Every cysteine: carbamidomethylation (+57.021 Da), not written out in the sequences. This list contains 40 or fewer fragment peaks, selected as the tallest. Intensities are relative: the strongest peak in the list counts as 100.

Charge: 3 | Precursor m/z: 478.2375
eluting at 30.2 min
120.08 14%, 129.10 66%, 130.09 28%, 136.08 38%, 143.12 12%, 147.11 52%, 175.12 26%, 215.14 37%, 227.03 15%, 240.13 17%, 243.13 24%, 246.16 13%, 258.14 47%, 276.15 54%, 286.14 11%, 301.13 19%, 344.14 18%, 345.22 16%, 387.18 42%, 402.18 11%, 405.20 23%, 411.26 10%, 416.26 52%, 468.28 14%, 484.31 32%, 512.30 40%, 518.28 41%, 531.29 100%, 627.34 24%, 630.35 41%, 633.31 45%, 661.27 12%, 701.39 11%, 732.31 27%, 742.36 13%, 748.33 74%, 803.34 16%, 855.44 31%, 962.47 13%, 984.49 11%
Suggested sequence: YHTMQAAVDAVAR [99%]
Mods: none | Formula: C61H97N19O19S | Precursor mass error: -1.5 ppm | Explained intensity: 33% | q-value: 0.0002 | Source protein: Nucleolar complex protein 4 homolog (NOC4L, Q9BVI4) | Species: Homo sapiens | Observed mass: 1431.691 Da
Identified fragments:
* 531.29 = y5
* 416.26 = y4
* 630.35 = y6
* 136.08 = immonium Y
* 732.31 = b6
* 175.12 = y1
* 301.13 = b2
* 803.34 = b7
* 345.22 = y3
* 246.16 = y2
* 661.27 = b5
* 402.18 = b3
* 286.14 = int AVD
* 701.39 = y7

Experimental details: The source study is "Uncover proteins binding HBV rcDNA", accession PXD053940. The sample was taken from Homo sapiens. Host proteins taking part in repair of hepatitis B virus relaxed circular DNA into cccDNA were sought with an in vitro repair system. Streptavidin beads carrying biotinylated HBV rcDNA, or beads without rcDNA as control, were incubated with HepG2-NTCP-K7 cell extract, and the bound proteins were identified by mass spectrometry. Conditions of this sample: strain: HepG2-NTCP-K7; material: cell extract; time: 5 min; extract: streptavidin bead pull-down, urea elution. The digesting enzyme was trypsin. Acquisition details: instrument Orbitrap Exploris 480, fragmentation HCD.